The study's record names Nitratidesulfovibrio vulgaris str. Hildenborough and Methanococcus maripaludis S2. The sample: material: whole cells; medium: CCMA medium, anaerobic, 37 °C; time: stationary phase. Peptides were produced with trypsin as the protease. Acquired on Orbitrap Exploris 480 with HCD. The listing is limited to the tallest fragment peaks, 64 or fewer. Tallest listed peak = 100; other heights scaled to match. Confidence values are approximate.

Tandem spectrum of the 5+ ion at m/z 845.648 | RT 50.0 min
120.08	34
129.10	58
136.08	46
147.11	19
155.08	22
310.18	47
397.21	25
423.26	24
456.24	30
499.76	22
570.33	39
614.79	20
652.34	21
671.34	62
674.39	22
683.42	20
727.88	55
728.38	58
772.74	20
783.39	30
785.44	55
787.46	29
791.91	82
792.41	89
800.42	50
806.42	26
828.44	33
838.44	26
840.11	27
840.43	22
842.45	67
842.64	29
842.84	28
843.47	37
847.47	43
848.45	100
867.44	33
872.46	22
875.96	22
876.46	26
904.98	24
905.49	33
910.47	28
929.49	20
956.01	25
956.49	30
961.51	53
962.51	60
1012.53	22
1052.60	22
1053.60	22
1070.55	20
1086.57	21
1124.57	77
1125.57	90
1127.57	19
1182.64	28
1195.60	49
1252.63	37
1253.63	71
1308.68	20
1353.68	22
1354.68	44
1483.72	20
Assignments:
  848.45 y15++
  792.41 y14++ 13C
  791.91 y14++
  671.34 y12++
  728.38 y13++ 13C
  727.88 y13++
  136.08 immonium Y
  120.08 immonium F
  905.49 y16++ 13C
  456.24 y4
  783.39 y14-NH3++
  787.46 b7
  904.98 y16++
  499.76 y9++
  674.39 b6
  1012.53 y18++
  652.34 b17+++
  614.79 y11++
Assignment: KPYSVVLFDEVEKAHPDVFNTLLQILDDGRLTDSHGR
ID confidence: high, 90%
Formula: C189H295N51O59
Calculated mass: 4223.1651 Da
Explained intensity: 33%
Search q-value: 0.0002
Source protein: Chaperone protein ClpB (clpB, Q72AW6)
Residues: 674-710
Organism: Nitratidesulfovibrio vulgaris
Order not shown by the fragments: K1-V6, F8-D17, V18-F19, N20-T21, G29-D33, S34-R37
Probable second peptide in the scan: SKEVDLLGPLETGAYDYLFIYK (3+), giving y1 147.11, y2 310.18, y3 423.26, y4 570.33, b7 785.44, y7 961.51, b10 1052.60, y8 1124.57, y10 1252.63, y11 1353.68